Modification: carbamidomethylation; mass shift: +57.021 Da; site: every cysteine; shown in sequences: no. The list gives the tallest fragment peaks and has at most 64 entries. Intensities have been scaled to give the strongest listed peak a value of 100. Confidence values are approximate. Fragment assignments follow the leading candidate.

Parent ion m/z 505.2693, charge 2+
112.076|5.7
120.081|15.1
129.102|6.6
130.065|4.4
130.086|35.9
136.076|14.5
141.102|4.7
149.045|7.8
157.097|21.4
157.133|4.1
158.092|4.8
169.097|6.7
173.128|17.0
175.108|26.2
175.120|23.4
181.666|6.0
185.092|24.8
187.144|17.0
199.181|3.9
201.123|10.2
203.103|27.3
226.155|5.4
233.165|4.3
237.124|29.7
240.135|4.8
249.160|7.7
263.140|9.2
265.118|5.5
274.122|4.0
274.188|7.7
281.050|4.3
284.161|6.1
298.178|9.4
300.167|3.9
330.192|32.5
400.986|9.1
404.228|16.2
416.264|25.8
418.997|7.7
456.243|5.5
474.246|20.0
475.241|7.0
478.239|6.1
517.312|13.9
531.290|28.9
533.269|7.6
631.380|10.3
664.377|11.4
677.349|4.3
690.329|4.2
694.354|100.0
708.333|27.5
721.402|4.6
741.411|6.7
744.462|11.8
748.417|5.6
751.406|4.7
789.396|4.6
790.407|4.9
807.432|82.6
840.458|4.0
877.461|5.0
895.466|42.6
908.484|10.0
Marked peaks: [(175.120, "y_1 +R"), (416.264, "y_3 +QL"), (531.290, "y_4 +D"), (694.354, "y_5 +Y"), (807.432, "y_6 +I"), (404.228, "y_6++"), (908.484, "y_7 +T"), (203.103, "b_2 +TT"), (158.092, "y_1-NH3"), (790.407, "y_6-NH3"), (185.092, "b_2-H2O"), (298.178, "b_3-H2O"), (175.108, "a_2"), (136.076, "immonium Y")]
Ranked matches:
1. TTIYDQLR (0.99)
Mods: none; Formula: C44H72N12O15; Monoisotopic mass: 1008.5240 Da; Matched intensity: 44%; Backbone bonds with an ion: 6 of 7; Species: Mycobacterium tuberculosis; Residues the ladder does not order: Q6-L7

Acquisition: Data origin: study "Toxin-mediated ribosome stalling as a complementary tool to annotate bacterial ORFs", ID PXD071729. Species of origin: Mycobacterium tuberculosis H37Rv. Digest: trypsin. Instrument used: Orbitrap Eclipse.